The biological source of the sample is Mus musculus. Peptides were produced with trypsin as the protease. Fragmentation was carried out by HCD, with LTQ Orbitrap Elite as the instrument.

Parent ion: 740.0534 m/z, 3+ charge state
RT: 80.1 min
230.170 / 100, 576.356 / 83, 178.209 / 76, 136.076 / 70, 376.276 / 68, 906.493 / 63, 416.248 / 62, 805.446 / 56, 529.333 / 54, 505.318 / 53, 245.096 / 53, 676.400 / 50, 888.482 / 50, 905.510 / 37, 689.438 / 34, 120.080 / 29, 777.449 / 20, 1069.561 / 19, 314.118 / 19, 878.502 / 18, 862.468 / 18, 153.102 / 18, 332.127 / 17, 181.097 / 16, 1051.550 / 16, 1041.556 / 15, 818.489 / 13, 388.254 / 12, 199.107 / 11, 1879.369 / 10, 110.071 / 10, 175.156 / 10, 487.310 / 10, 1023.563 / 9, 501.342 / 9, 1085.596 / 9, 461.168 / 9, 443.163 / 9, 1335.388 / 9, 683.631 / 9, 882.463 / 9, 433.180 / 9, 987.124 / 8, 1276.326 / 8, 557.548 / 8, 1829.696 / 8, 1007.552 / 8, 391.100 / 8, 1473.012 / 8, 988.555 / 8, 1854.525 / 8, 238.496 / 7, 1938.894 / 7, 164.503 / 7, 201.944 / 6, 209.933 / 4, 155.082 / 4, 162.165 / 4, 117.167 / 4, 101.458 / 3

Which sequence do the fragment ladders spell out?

With a charge of 3+, the precursor at m/z 740.0534 amounts to 2217.138 Da as a neutral molecule.

y series | from C-terminus | start H2O + H+ (19.018):
y1 376.276: +357.258 = K(+229.16)
y2 505.318: +129.042 = E
y3 576.356: +71.038 = A
y4 689.438: +113.082 = L/I
y5 818.489: +129.051 = E
y6 905.510: +87.021 = S
Spacing between the final y ion and MH+: 1312.64 = an open gap

b series (read from the N-terminus; start 1.007, a proton):
b1 416.248: +415.241 = W with the terminal +229.16
b2 529.333: +113.085 = L/I
b3 676.400: +147.067 = F
b4 805.446: +129.046 = E
b5 906.493: +101.047 = T
b6 1069.561: +163.068 = Y

Between the cleavages of b 1069.561 and y 905.510, by the precursor mass: 244.08 = tentatively D + E, or M(+15.99) + P, order unknown

Sequence with mass gaps: (+229.16)-WLFETY<244.08>SELAEK(+229.16). L stands for leucine or isoleucine, which have the same mass.

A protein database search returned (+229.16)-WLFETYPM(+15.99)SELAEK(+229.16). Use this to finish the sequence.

Gap 244.08 -> PM(+15.99) (244.088)
The whole peptide comes to 2217.143 Da, against 2217.138 measured.

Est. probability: 99%
Peak identities: 120.080 [immonium F]; 136.076 [immonium Y]; 230.170 [cleaved tag]; 245.096 [internal PM(+15.99)]; 314.118 [internal PM(+15.99)S-H2O]; 332.127 [internal PM(+15.99)S]; 376.276 [y1]; 388.254 [a1]; 416.248 [b1]; 461.168 [internal PM(+15.99)SE]; 487.310 [y2-H2O]; 501.342 [a2]; 505.318 [y2]; 529.333 [b2]; 576.356 [y3]; 676.400 [b3]; 689.438 [y4]; 777.449 [a4]; 805.446 [b4]; 818.489 [y5]; 878.502 [a5]; 888.482 [b5-H2O]; 905.510 [y6]; 906.493 [b5]; 988.555 [y7-CH4SO]; 1041.556 [a6]; 1051.550 [b6-H2O]; 1069.561 [b6]